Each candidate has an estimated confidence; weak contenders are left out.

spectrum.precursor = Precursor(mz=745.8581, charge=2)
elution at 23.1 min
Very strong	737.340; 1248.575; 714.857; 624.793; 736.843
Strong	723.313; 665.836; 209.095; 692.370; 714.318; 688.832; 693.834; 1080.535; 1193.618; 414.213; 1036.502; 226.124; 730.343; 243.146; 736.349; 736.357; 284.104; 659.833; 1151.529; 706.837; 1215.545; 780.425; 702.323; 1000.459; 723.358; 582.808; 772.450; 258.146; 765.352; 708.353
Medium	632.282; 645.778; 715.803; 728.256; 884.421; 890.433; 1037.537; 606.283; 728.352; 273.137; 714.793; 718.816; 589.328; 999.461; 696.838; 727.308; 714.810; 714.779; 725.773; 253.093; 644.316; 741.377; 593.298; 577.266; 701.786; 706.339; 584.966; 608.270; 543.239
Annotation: 243.15 [b2] | 258.15 [y2-H2O] | 624.79 [y10²⁺] | 688.83 [y11²⁺] | 708.35 [y6-H2O] | 736.84 [parent-H2O²⁺] | 737.34 [parent-NH3²⁺] | 765.35 [b6] | 1036.50 [y8] | 1151.53 [y9] | 1215.55 [b10] | 1248.58 [y10]
Candidate peptides:
- NKPDFYSYTVEK (confidence 99%)
Modifications: none | Elemental formula: C69H99N15O22 | Precursor error: -4.9 ppm | Intensity explained: 32% | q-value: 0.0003 | Neutral mass: 1489.702 Da | Residues whose order the peaks leave open: F5-Y6, S7-V10, E11-K12

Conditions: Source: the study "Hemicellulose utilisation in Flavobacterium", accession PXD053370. The sample derives from Flavobacterium sp. F52. The sample was digested using trypsin. Which instrument? Orbitrap Fusion.